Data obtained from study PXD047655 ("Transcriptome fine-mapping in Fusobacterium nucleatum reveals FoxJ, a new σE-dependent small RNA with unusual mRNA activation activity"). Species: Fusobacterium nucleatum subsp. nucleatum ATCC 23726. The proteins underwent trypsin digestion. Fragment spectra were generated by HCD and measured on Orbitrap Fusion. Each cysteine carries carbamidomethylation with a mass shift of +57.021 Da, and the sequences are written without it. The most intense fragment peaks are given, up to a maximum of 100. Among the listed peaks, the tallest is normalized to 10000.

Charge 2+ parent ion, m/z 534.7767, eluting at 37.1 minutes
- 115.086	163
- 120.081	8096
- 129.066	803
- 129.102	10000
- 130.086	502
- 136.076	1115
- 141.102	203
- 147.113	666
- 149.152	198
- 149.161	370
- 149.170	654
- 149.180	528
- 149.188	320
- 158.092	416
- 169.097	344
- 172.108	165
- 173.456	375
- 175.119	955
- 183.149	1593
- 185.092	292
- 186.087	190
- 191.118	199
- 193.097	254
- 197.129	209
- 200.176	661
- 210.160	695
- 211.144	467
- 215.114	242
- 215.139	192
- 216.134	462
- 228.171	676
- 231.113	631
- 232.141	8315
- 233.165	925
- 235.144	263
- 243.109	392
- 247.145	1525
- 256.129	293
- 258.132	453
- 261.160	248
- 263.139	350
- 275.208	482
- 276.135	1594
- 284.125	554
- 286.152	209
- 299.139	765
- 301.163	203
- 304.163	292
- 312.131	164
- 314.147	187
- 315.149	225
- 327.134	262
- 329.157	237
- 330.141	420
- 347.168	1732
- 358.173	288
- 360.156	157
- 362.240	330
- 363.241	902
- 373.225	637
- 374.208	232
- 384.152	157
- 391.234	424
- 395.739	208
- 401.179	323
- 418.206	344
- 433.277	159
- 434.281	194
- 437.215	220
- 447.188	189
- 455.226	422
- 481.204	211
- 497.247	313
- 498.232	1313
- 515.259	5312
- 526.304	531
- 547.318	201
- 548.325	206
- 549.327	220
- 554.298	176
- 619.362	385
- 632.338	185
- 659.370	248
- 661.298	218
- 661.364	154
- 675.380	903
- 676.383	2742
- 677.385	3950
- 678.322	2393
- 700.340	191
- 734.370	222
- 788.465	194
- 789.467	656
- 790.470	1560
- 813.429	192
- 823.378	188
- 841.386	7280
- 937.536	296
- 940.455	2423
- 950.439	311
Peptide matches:
1. KVYYPAN(+0.98)GR	0.99
Monoisotopic mass: 1067.5400 Da | Precursor mass error: -1.1 ppm | Cleavages seen: 8 of 8 | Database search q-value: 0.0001 | Species: Fusobacterium nucleatum
Fragment matches: 136.08: Imm-Y; 141.10: int PA-CO; 158.09: y1-NH3; 169.10: int PA; 175.12: y1; 200.18: a2; 210.16: b2-H2O; 211.14: b2-NH3; 215.11: y2-NH3; 228.17: b2; 232.14: y2; 235.14: int VY-CO; 258.13: y5++; 263.14: int VY; 284.13: int PAN(+0.98); 299.14: int YY-CO; 327.13: int YY; 329.16: y3-H2O; 330.14: y3-NH3; 347.17: y3; 363.24: a3; 373.23: b3-H2O; 374.21: b3-NH3; 391.23: b3; 401.18: y4-NH3; 418.21: y4; 447.19: int YPAN(+0.98); 498.23: y5-NH3; 515.26: y5; 526.30: a4; 554.30: b4; 661.30: y6-NH3; 678.32: y6; 841.39: y7; 940.46: y8